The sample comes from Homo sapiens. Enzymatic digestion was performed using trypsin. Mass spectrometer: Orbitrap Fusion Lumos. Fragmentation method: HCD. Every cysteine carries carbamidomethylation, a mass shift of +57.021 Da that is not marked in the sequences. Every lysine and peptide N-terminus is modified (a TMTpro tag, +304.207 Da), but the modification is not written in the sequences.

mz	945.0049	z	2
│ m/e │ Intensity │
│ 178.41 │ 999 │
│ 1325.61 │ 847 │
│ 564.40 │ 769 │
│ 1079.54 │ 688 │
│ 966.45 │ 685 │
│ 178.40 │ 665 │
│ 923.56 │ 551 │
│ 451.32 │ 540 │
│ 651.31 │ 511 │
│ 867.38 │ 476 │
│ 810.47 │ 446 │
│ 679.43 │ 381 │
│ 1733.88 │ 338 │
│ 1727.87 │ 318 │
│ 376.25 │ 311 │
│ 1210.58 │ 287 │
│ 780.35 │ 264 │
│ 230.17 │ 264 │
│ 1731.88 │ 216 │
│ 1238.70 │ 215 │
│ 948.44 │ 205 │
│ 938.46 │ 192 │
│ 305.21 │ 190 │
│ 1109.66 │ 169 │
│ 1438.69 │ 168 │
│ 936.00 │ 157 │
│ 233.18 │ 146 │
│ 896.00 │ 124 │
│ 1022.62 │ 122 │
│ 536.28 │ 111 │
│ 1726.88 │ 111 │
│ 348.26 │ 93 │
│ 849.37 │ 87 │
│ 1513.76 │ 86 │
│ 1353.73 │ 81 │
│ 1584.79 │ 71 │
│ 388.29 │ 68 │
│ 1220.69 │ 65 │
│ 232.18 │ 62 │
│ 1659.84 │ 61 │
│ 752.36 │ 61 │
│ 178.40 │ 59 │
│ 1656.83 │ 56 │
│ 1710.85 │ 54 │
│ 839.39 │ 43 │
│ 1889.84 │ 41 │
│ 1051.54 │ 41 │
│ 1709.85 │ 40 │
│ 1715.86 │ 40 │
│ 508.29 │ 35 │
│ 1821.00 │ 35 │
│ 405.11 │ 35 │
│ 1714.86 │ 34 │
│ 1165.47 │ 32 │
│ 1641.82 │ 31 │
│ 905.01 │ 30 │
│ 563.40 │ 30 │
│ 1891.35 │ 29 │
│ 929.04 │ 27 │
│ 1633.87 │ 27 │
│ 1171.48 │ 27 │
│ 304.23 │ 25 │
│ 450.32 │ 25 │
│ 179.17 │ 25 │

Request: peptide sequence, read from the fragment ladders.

Converting the precursor at m/z 945.0049 (2+) to neutral mass gives 1887.995 Da.

y ladder, read from the C-terminal end, beginning with water plus a proton (19.018):
y1 451.32: +432.30 = K(+304.21)
y2 564.40: +113.08 = L/I
y3 679.43: +115.03 = D
y4 810.47: +131.04 = M
y5 923.56: +113.09 = L/I
y6 1022.62: +99.06 = V
y7 1109.66: +87.04 = S
y8 1238.70: +129.04 = E
y9 1353.73: +115.03 = D
y10 1513.76: +160.03 = C(+57.02)
From: last y ion; to: whole peptide (MH+); difference: 375.24 = A with the terminal +304.21

From a start of one proton (1.007), the b ions read from the N-terminal end:
b1 376.25: +375.24 = A with the terminal +304.21
b2 536.28: +160.03 = C(+57.02)
b3 651.31: +115.03 = D
b4 780.35: +129.04 = E
b5 867.38: +87.03 = S
b6 966.45: +99.07 = V
b7 1079.54: +113.09 = L/I
b8 1210.58: +131.04 = M
b9 1325.61: +115.03 = D
b10 1438.69: +113.08 = L/I
Remainder from the last b ion to MH+ minus water: 432.30 = K(+304.21)

Matched peptide: ACDESVLMDLK. Calculated mass: 1887.993 Da. Note that the steps do not separate L from I.

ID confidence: 0.99
Matched peaks: intact tag 305.21; a(1) 348.26; b(1) 376.25; internal CDE 405.11; y(1) 451.32; a(2) 508.29; b(2) 536.28; y(2) 564.40; b(3) 651.31; y(3) 679.43; a(4) 752.36; b(4) 780.35; y(4) 810.47; a(5) 839.39; b(5)-18 849.37; b(5) 867.38; y(5) 923.56; p-18^2 936.00; a(6) 938.46; b(6)-18 948.44; b(6) 966.45; y(6) 1022.62; a(7) 1051.54; b(7) 1079.54; y(7) 1109.66; b(8) 1210.58; y(8)-18 1220.69; y(8) 1238.70; b(9) 1325.61; y(9) 1353.73; b(10) 1438.69; y(10) 1513.76